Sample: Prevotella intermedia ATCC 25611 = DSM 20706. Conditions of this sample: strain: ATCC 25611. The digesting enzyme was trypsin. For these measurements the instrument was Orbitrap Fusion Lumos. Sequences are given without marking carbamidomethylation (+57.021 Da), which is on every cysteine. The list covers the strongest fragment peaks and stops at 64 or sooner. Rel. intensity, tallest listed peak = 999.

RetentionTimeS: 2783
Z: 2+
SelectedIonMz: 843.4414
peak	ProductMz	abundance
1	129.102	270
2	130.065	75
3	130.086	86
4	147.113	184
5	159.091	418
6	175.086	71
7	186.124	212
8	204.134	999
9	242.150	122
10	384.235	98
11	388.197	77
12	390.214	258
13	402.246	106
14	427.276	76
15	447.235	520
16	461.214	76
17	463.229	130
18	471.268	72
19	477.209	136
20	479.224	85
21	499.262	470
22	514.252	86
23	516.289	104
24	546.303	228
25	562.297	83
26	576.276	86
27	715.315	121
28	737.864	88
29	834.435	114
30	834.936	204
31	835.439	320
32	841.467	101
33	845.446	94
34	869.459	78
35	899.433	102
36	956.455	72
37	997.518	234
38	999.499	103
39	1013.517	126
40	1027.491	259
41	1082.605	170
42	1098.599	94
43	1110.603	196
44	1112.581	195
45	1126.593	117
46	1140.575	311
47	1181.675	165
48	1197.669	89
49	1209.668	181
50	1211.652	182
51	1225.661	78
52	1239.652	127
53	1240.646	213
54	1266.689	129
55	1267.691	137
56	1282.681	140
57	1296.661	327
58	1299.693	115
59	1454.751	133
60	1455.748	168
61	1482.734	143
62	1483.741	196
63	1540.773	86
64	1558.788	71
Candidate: INRDWAIGAIEGWGK [75%]; anything else [25%]
Fragment annotation:
129.102  y1-H2O
130.086  y1-NH3
147.113  y1
159.091  W immonium
186.124  y2-H2O
204.134  y2
242.150  int. AIG
384.235  b3
390.214  y3
447.235  y4
471.268  a4
499.262  b4
576.276  y5
834.435  parent-H2O²⁺
834.936  parent-H2O²⁺ iso1
835.439  parent-H2O²⁺ iso2
841.467  a7
869.459  b7
997.518  b9
1082.605  a10
1110.603  b10
1211.652  a11
1239.652  b11
1296.661  b12
1454.751  a13
1455.748  a13 iso1
1482.734  b13
1483.741  b13 iso1